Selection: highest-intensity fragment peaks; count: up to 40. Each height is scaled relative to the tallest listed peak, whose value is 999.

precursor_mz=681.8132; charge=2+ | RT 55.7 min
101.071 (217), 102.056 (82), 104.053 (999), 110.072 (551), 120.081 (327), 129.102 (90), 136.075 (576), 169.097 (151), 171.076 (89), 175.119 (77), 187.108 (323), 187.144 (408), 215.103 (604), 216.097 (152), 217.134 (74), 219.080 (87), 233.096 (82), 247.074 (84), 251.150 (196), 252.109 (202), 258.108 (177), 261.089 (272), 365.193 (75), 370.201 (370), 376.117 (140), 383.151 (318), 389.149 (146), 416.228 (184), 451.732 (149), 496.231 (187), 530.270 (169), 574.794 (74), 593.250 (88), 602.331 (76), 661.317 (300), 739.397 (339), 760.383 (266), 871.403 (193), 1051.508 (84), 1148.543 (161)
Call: VDMEQVMNHLF
P(correct): 99%
Modified residues: none
Formula: C59H91N15O18S2
Calculated monoisotopic mass: 1361.6108 Da
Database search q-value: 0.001
Observed mass: 1361.612 Da
Peak labels: Q immonium = 101.071 | E immonium = 102.056 | M immonium = 104.053 | H immonium = 110.072 | F immonium = 120.081 | a2 = 187.108 | b2 = 215.103 | int. DM-CO = 219.080 | int. ME-CO = 233.096 | int. DM = 247.074 | int. HL = 251.150 | int. NH = 252.109 | int. EQ = 258.108 | int. ME = 261.089 | int. NHL = 365.193 | int. DME = 376.117 | int. MNH = 383.151 | int. MEQ = 389.149 | y3 = 416.228 | int. MNHL = 496.231 | y4 = 530.270 | y5 = 661.317 | y6 = 760.383 | y7-NH3 = 871.403 | y9 = 1148.543

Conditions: Sample from Salmonella enterica subsp. enterica serovar Cerro. Pull-down of proteins from Salmonella enterica serovar Cerro 87 lysate using biotinylated DNA probes with or without phosphorothioate (PT) modification. The design compares proteins bound to the PT-modified probe (B12) with those bound to the non-PT probe (B34), which has the same sequence. The sample: strain: Cerro 87; material: cell lysate pull-down; medium: LB; treatment: PT-modified DNA probe B12 pull-down. Proteins were subjected to digestion with trypsin. Spectra were acquired on Q Exactive.